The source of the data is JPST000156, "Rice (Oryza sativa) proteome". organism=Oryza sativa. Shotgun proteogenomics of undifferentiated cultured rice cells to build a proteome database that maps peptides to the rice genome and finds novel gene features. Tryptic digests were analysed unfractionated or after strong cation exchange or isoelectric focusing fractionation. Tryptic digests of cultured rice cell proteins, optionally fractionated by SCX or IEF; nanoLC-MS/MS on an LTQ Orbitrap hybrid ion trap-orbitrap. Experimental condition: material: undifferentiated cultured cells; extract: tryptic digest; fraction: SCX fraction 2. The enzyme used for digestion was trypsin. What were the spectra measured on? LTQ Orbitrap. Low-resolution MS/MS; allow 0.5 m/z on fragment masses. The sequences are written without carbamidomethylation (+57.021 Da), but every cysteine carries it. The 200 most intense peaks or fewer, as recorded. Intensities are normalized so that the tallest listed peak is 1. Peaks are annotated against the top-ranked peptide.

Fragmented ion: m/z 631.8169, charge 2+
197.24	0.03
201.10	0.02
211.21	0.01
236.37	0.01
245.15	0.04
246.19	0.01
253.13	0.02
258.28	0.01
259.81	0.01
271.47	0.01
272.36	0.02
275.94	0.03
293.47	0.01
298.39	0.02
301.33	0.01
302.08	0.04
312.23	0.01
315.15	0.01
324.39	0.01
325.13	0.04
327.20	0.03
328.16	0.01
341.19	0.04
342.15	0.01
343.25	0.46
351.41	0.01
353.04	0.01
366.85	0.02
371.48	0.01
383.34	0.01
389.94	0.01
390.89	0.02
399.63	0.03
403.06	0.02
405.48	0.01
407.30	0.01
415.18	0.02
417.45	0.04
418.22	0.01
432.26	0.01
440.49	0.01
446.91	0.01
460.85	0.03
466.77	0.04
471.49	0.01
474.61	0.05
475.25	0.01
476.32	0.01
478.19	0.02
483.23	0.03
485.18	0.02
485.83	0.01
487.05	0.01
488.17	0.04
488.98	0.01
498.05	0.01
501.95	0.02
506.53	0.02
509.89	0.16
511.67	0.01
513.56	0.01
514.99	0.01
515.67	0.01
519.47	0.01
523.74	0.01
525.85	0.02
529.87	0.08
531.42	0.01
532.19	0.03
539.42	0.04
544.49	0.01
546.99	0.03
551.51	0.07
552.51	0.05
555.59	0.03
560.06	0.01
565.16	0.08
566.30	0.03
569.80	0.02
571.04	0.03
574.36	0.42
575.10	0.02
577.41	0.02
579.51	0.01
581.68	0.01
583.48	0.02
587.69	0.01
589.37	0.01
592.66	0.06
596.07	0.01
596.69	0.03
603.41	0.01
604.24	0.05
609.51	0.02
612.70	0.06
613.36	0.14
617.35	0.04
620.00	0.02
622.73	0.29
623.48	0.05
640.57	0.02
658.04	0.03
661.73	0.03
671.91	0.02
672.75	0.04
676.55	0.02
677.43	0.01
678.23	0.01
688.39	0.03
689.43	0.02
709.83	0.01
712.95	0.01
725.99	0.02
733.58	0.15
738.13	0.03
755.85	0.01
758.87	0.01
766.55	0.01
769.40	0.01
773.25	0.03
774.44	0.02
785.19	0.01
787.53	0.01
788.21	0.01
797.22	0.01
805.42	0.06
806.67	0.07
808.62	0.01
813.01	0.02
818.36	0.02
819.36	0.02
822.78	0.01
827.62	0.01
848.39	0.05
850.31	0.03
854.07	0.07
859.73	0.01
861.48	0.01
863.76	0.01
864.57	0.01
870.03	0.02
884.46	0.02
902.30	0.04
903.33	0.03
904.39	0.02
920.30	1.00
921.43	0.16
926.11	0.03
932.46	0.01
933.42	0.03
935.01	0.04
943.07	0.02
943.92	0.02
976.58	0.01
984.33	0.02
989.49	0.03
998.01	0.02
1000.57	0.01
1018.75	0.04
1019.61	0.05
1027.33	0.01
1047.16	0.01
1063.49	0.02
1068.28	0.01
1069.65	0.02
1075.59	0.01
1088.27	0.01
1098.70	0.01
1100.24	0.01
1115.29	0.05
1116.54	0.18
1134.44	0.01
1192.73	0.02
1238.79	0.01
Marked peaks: 245.15 -> b2, 302.08 -> b3, 343.25 -> y3, 509.89 -> y9 2+, 574.36 -> y10 2+, 622.73 -> p-H2O 2+, 733.58 -> y6, 805.42 -> b7, 848.39 -> y7, 920.30 -> b8, 921.43 -> b8 isotope, 1116.54 -> b10
What it could be:
1) DEGLDKFDPVK, probability 99%
Bonds covered: 8 of 10
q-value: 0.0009
Order not shown by the fragments: K6-F7, P9-V10